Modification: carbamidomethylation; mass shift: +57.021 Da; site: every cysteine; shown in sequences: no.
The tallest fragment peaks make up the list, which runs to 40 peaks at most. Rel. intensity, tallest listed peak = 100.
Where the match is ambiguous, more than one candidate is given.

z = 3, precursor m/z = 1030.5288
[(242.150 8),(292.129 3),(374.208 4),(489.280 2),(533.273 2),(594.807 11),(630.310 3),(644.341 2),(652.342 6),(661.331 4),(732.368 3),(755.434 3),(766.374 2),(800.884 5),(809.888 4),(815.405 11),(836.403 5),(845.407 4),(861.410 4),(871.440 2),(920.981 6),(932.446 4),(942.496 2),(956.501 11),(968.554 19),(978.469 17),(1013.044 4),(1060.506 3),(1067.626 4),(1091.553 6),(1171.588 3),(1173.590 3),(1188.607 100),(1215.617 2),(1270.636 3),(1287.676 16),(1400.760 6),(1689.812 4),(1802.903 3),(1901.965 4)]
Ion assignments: 242.150 (b3), 292.129 (YQ internal), 374.208 (PLY internal), 489.280 (y4), 533.273 (b5), 594.807 (y9(2+)), 644.341 (y10(2+)), 652.342 (y5), 661.331 (b6), 732.368 (b7), 766.374 (b14(2+)), 800.884 (b15-H2O(2+)), 809.888 (b15(2+)), 815.405 (y6), 836.403 (b16-H2O(2+)), 845.407 (b16(2+)), 861.410 (b8), 932.446 (b9), 978.469 (y7), 1060.506 (b10), 1091.553 (y8), 1171.588 (y9-NH3), 1173.590 (b11), 1188.607 (y9), 1287.676 (y10), 1400.760 (y11), 1689.812 (b16), 1802.903 (b17), 1901.965 (b18)
ID: AAVYQQAEAQLDKDSAIVPLYYYVNTR
Match probability: 99%
Modified residues: none | Elemental formula: C140H213N35O44 | Theoretical neutral mass: 3088.5506 Da | Precursor error: +4.5 ppm | Bond coverage: 18 of 26 | Protein's organism: Photorhabdus laumondii | Order taken from the database: A1-V3, Y4-Q5, D12-D14, V24-R27

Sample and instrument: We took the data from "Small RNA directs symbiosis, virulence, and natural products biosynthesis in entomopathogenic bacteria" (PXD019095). Sample: Photorhabdus laumondii. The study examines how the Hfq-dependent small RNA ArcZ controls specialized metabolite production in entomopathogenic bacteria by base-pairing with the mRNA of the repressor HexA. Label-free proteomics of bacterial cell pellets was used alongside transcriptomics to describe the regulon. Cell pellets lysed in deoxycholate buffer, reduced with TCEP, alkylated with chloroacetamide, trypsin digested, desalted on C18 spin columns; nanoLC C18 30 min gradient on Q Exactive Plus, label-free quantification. Enzyme used for proteolysis: trypsin.